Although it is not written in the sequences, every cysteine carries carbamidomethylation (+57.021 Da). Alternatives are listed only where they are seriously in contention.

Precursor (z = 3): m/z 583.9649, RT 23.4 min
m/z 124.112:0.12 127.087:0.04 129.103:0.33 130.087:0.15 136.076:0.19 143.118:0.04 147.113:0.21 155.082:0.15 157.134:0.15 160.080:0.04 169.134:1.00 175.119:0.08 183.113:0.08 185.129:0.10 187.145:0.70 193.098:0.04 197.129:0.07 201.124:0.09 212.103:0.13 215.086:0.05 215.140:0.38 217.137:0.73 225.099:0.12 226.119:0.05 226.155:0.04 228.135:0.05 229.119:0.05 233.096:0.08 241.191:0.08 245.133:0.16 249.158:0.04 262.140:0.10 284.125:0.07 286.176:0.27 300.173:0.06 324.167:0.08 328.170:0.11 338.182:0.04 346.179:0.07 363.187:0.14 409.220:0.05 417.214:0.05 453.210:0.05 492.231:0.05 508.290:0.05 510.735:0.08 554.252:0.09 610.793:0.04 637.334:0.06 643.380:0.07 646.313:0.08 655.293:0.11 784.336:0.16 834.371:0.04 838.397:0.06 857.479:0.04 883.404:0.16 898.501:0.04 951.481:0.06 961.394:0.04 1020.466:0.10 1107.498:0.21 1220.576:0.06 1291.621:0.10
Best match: IMTIAISHVEYETDK (high)
Calculated monoisotopic mass: 1748.8655 Da
Matched intensity: 49%
Backbone bonds with an ion: 13 of 14
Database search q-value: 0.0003
Protein: Elongation factor Tu (tufB, A0A0K2G9S8)
Protein positions: 65-79
Organism: Nitrospira moscoviensis
Neutral mass: 1748.873 Da
Identified fragments:
- y1, 147.113
- y2, 262.140
- y3, 363.187
- y4, 492.231
- y5, 655.293
- y6, 784.336
- y7, 883.404
- y8, 1020.466
- y8^2, 510.735
- y9, 1107.498
- y9^2, 554.252
- y10, 1220.576
- y10^2, 610.793
- y11, 1291.621
- y11^2, 646.313
- b2, 245.133
- b3, 346.179
- b6, 643.380
- y1-H2O, 129.103
- y1-NH3, 130.087
- b3-H2O, 328.170
- a2, 217.137
- internal-TIA, 286.176
- internal-SHV, 324.167
- internal-ISH, 338.182
- internal-AISH, 409.220
- internal-MTIA, 417.214
- internal-SHVE, 453.210
- Imm-Y, 136.076

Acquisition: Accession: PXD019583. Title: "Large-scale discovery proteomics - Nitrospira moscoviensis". The sample under study is from Nitrospira moscoviensis. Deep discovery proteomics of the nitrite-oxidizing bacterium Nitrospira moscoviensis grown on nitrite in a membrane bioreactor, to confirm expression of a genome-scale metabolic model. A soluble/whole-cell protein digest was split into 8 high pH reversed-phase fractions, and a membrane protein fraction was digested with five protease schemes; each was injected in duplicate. Recorded for this sample: strain: M-1; genome: NZ_CP011801.1; material: cells; medium: NOB mineral salts medium with nitrite; setting: membrane bioreactor, steady state; extract: membrane protein fraction (DDM solubilised). The enzyme used for digestion was trypsin. The data come from Q Exactive.